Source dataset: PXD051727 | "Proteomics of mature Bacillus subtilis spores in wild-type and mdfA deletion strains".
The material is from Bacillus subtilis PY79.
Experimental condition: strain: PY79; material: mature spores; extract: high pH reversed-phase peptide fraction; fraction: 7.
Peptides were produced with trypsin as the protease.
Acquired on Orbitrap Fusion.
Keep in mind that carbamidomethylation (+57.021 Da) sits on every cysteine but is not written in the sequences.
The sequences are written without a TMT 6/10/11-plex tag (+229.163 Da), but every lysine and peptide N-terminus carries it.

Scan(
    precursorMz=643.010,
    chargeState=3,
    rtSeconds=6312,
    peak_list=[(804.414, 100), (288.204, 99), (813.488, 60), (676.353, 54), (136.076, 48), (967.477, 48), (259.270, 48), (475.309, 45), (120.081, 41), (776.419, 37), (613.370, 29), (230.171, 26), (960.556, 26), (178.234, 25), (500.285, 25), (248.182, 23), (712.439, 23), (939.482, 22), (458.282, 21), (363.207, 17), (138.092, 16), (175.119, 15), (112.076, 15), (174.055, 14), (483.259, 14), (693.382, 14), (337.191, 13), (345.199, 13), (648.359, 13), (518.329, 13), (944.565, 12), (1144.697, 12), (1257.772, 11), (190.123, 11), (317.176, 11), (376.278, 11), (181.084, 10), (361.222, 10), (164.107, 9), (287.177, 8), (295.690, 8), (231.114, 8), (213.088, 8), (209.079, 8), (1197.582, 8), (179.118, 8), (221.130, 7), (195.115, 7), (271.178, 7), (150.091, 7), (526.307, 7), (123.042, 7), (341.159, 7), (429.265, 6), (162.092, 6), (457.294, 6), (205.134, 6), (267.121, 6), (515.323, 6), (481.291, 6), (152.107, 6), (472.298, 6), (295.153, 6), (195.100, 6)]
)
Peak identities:
imm(F) 120.08
imm(Y) 136.08
y1 175.12
internal PD 213.09
whole tag 230.17
y2-NH3 271.18
y2 288.20
b1 345.20
b2 458.28
y4-NH3 483.26
y4 500.29
y5 613.37
a3 648.36
b3 676.35
y6 712.44
a4 776.42
b4 804.41
y7 813.49
a5 939.48
y8 960.56
b5 967.48
b7-H2O 1197.58
What it could be:
  DIW[Dioxidation]QYFTVLPDIR (prob. 0.90)
Mods: dioxidation on W3; Backbone bonds with an ion: 11 of 12; Protein match: GMP synthase [glutamine-hydrolyzing] (guaA, P29727); Organism: Bacillus subtilis; Residues whose order the peaks leave open: P10-D11